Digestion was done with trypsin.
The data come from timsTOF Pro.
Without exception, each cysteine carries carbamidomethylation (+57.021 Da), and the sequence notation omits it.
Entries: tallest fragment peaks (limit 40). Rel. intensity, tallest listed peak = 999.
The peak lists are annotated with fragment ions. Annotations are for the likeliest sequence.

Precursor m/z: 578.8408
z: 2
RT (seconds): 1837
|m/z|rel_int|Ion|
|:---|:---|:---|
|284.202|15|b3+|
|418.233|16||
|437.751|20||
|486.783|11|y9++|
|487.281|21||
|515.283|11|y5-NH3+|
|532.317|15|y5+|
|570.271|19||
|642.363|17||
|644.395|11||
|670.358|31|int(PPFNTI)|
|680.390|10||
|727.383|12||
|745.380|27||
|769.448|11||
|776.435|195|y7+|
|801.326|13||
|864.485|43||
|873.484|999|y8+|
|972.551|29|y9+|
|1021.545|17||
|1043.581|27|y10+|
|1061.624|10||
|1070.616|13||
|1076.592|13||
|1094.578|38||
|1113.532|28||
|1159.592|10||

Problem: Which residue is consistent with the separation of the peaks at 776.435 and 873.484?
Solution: A gap of 97.049 fits proline (P), residue mass 97.053.

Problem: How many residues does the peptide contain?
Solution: It contains 11 residues.

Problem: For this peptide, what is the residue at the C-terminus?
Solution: Lysine, symbol K.

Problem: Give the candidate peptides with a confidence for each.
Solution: LAVPPFNTIGK - very strong, 99%